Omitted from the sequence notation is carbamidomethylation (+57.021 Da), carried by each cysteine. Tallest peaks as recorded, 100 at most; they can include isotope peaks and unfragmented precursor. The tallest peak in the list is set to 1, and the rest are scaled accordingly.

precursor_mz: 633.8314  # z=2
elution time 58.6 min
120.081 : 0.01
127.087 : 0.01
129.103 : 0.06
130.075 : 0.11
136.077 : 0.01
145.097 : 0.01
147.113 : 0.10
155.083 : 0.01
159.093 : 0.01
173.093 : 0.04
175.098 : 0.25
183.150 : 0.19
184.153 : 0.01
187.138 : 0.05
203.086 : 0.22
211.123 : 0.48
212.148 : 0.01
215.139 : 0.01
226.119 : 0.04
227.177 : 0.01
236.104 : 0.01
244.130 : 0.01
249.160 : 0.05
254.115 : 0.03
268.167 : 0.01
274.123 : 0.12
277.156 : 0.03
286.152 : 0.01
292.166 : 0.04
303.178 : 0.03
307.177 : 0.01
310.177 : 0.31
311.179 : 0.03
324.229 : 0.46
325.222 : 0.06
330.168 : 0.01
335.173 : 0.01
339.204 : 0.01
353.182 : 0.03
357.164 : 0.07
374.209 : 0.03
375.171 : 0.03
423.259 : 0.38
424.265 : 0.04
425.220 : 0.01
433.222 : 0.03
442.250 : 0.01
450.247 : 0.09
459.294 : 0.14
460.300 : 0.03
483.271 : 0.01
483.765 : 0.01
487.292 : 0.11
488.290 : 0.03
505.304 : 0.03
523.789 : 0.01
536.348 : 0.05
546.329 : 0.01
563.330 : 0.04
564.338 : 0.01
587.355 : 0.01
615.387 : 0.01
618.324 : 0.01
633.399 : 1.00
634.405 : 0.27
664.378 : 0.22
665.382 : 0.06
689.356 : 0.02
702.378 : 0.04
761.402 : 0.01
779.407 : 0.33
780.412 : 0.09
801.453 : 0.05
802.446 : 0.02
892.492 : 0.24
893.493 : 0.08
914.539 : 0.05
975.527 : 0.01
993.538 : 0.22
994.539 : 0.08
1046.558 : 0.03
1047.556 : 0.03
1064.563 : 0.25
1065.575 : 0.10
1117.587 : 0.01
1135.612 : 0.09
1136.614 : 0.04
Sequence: MAATLDTIFQR
Match confidence: 99%
Modified residues: none
Molecular formula: C55H91N15O17S
Theoretical neutral mass: 1265.6438 Da
Intensity explained: 29%
Bonds covered: 9 of 10
Species: Brucella abortus
Order taken from the database: Q10-R11
Identified fragments: 779.41 = y6; 892.49 = y7; 993.54 = y8; 664.38 = y5; 203.09 = b2; 274.12 = b3; 780.41 = y6 isotope; 1135.61 = y10; 450.25 = y3; 994.54 = y8 isotope; 893.49 = y7 isotope; 665.38 = y5 isotope; 563.33 = y4; 1136.61 = y10 isotope; 226.12 = internal AAT-H2O; 1046.56 = y9-H2O; 1047.56 = y9-H2O isotope; 375.17 = b4; 303.18 = y2; 433.22 = y3-NH3; 975.53 = y8-H2O; 330.17 = internal TLD; 761.40 = y6-H2O; 523.79 = y9-H2O^2; 244.13 = internal AAT; 286.15 = y2-NH3; 564.34 = y4 isotope; 120.08 = immonium F

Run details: Taxonomy: Brucella abortus. Recorded for this sample: strain: 104-M; material: cells. The digestion used trypsin. Note that the instrument was Q Exactive.